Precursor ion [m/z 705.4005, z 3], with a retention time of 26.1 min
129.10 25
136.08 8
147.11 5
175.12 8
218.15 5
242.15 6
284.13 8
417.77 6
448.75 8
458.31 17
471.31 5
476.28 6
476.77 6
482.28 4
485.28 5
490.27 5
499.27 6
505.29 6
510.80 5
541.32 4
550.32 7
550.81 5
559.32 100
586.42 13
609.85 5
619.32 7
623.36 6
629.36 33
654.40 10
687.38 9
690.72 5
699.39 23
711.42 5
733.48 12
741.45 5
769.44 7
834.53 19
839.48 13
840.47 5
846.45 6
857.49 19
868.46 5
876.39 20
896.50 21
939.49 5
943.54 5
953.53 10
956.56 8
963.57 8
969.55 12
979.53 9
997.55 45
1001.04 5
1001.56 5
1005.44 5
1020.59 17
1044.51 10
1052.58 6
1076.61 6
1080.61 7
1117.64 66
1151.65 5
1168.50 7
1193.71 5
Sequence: IDGRVIGQGTPGETFKGLLR (99%)
Mods: none | Molecular formula: C93H156N28O28 | Mass error: +7.2 ppm | Share of listed intensity explained: 64% | Cleavages seen: 13 of 19 | Species: Acididesulfobacillus acetoxydans | Measured neutral mass: 2113.180 Da | Order not fixed by the main ion series: I1-D2, G3-V5, F15-K16, G17-L19
Fragment assignments: 175.12 (y1+) | 284.13 (internal PGE) | 417.77 (y7++) | 448.75 (b9++) | 458.31 (y4+) | 482.28 (y8++) | 490.27 (b10-H2O++) | 499.27 (b10++) | 510.80 (y9++) | 541.32 (b5+) | 550.32 (y10-H2O++) | 550.81 (y10-NH3++) | 559.32 (y10++) | 609.85 (y11++) | 629.36 (y12-H2O++) | 654.40 (b6+) | 699.39 (precursor-H2O+++) | 711.42 (b7+) | 733.48 (y6+) | 834.53 (y7+) | 839.48 (b8+) | 896.50 (b9+) | 943.54 (y18++) | 963.57 (y8+) | 969.55 (a10+) | 979.53 (b10-H2O+) | 997.55 (b10+) | 1020.59 (y9+) | 1117.64 (y10+)
Another precursor seems to contribute: AAVYEPEMWDAK/2 at m/z 705.33, with 147.11 (y1+) | 218.15 (y2+) | 242.15 (b3+) | 876.39 (y7+) | 1005.44 (y8+) | 1168.50 (y9+)

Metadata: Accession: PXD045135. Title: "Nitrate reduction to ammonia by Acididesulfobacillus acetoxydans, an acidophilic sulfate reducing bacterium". Species of origin: Acididesulfobacillus acetoxydans. Digestion protease: trypsin. Instrument and fragmentation method: Orbitrap Exploris 480, HCD.